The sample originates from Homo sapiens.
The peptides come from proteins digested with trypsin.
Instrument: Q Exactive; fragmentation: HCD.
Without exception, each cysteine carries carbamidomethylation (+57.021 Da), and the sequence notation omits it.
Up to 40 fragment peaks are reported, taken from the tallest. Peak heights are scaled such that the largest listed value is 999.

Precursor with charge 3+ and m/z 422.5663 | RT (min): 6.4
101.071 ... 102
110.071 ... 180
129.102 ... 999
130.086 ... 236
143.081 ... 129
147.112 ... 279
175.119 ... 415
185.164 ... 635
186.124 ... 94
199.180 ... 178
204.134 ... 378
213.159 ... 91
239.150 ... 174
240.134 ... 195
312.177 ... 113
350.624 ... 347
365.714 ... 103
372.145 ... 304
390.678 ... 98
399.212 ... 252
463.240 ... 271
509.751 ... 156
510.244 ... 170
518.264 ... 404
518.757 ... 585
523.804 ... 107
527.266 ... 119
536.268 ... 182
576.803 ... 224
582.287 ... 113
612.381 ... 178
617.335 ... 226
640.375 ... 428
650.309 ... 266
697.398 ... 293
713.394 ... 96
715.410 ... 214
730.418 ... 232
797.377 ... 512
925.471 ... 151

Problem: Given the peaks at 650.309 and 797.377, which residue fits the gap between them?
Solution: The separation is 147.068, consistent with phenylalanine (F) at residue mass 147.068.

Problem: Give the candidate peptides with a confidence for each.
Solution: LVQKFNHSHR 0.99

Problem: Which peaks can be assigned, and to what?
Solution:
101.071	imm Q
110.071	imm H
175.119	y1
185.164	a2
213.159	b2
312.177	y2
365.714	b6++
390.678	y6-NH3++
399.212	y3
463.240	y7++
518.757	y8-NH3++
527.266	y8++
536.268	y4
576.803	y9++
650.309	y5
713.394	b6-NH3
730.418	b6
797.377	y6
925.471	y7

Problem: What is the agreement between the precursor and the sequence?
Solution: The calculated m/z comes out at 422.5669, for an error of -1.4 ppm.

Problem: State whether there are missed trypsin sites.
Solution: 1 left uncut: after K4.

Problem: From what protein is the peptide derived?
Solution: NSFL1 cofactor p47 (NSFL1C, Q9UNZ2), residues 308 to 317.

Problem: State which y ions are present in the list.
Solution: y1, y2, y3, y4, y5, y6, y7, y8 and y9.